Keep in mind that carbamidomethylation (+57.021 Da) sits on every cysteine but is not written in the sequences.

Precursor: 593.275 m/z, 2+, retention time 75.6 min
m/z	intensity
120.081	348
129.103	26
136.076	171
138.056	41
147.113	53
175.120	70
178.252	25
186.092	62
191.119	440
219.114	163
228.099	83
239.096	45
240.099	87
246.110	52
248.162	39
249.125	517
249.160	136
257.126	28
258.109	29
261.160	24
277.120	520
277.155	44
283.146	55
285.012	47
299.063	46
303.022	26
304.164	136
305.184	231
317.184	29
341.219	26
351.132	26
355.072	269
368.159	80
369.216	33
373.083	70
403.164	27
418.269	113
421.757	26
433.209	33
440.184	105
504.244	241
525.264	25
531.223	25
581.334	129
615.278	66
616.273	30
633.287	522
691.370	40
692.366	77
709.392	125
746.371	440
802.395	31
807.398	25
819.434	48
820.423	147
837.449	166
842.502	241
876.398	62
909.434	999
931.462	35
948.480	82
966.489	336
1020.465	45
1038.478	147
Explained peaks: y1 +R (175.12), y2 +E (304.16), y3 +E (433.21), y4 +A (504.24), y5 +E (633.29), y6 +I (746.37), y7 +Y (909.43), y8 +E (1038.48), b2 +FE (277.12), b3 +Y (440.18), y5-H2O (615.28), y8-H2O (1020.47), a2 (249.13), YI-CO internal (249.16), YI internal (277.16), imm F (120.08), imm Y (136.08)
Putative IDs:
1) FEYIEAEER [0.99]
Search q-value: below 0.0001; Observed mass: 1184.535 Da; Order not shown by the fragments: none
Looks chimeric with: AFEQQYLGTK [z=2] - y1 (147.11), b2 (219.11), y2 (248.16), y3 (305.18), y4 (418.27), y5 (581.33), y6 (709.39), y7 (837.45), y8 (966.49)

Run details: The biological source of the sample is Caenorhabditis elegans. The study asks how two protective Pseudomonas isolates from the natural C. elegans microbiota change the host proteome. Wild-type worms were raised on peptone-free medium plates with lawns of P. lurida MYb11, P. fluorescens MYb115 or the control E. coli OP50, and were harvested as young adults, with four biological replicates per diet. Experimental condition: material: whole body; genotype: wild type; treatment: Pseudomonas lurida MYb11; time: 12 h post L4 (young adult); medium: peptone-free medium plates. The proteins had been digested by trypsin. The peptide ions were fragmented by HCD; the mass spectrometer was Orbitrap Fusion Lumos.